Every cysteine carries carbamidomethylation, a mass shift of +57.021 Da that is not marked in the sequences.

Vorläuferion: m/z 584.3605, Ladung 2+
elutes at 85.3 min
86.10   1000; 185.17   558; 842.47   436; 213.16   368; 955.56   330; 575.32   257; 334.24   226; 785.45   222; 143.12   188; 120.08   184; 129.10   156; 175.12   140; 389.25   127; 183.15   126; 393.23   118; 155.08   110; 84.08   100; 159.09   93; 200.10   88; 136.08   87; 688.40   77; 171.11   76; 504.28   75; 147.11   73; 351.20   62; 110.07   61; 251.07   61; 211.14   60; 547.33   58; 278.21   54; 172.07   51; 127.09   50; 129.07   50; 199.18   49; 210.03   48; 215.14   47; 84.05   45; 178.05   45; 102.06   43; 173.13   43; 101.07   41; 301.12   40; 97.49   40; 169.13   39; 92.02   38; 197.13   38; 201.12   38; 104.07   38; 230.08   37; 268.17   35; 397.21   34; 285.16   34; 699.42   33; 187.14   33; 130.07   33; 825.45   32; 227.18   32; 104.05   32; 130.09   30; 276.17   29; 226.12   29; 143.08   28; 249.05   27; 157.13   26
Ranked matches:
  VLLGPIADITR [99%]
Mods: none
Molecular formula: C53H94N14O15
Calculated mass: 1166.7023 Da
Mass error: +3.5 ppm
Intensity explained: 68%
Backbone bonds with an ion: 9 of 10
Order not shown by the fragments: V1-L2
Assignments:
immonium L/I: 86.10
a2: 185.17
y8: 842.47
b2: 213.16
y9: 955.56
y5: 575.32
y7: 785.45
LG-CO internal: 143.12
y1: 175.12
y3: 389.25
PI-CO internal: 183.15
y7^2: 393.23
GP internal: 155.08
y6: 688.40
LG internal: 171.11
y4: 504.28
PI internal: 211.14
GP-CO internal: 127.09
LL-CO internal: 199.18
IT internal: 215.14
IT-H2O internal: 197.13
LGP internal: 268.17
PIAD internal: 397.21
IT-CO internal: 187.14
y8-NH3: 825.45
LL internal: 227.18
y2: 276.17

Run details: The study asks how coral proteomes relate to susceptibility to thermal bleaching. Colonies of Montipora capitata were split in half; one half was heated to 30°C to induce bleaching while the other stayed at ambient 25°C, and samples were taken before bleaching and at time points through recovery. The sample: organism: Montipora capitata; material: coral tissue and skeletal matrix. Enzyme: trypsin. Peptides were fragmented with HCD and the spectra were recorded on Q Exactive.